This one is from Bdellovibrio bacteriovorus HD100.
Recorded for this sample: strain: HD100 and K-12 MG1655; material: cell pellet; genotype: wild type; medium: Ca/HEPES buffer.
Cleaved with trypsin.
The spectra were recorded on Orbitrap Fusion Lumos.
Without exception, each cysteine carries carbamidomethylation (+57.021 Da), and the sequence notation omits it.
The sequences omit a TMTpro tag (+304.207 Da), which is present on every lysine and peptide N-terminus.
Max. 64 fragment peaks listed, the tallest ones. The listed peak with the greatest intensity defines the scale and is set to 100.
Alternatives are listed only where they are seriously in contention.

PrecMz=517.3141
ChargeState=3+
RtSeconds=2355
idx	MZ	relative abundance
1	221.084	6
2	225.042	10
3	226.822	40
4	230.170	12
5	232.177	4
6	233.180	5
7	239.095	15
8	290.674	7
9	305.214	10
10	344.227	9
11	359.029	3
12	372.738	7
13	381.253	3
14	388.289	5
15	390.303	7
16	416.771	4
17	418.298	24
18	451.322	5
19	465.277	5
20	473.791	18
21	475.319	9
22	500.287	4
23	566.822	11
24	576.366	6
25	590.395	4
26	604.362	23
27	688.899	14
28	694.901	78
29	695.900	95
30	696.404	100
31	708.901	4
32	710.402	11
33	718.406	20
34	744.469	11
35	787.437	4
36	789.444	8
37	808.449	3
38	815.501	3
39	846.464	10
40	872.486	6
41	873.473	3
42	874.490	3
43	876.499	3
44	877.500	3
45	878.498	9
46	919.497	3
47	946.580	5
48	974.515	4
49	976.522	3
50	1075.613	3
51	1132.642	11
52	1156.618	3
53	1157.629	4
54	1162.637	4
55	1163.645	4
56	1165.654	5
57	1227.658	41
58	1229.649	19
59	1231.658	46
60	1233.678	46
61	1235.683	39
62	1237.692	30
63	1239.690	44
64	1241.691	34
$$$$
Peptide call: LGENAGPKR (very high)
Chemical formula: C55[13C]14H118N16[15N]4O19 | Theoretical neutral mass: 1548.9233 Da | Error: -1.8 ppm | Bond coverage: 6 of 8 | Protein match: Energy-dependent translational throttle protein EttA (ettA, Q6MNC7) | Location: 542-550 | Measured neutral mass: 1548.920 Da | Stretches of unproven order: P7-R9
Identified fragments: 305.214 [tag ion] | 344.227 [y3-NH3^2] | 372.738 [y4-NH3^2] | 381.253 [y4^2] | 390.303 [a1] | 416.771 [y5^2] | 418.298 [b1] | 465.277 [y6-NH3^2] | 473.791 [y6^2] | 475.319 [b2] | 566.822 [y8^2] | 576.366 [a3] | 590.395 [y2-NH3] | 604.362 [b3] | 718.406 [b4] | 744.469 [y4-NH3] | 789.444 [b5] | 815.501 [y5-NH3] | 846.464 [b6] | 946.580 [y6] | 1075.613 [y7] | 1132.642 [y8]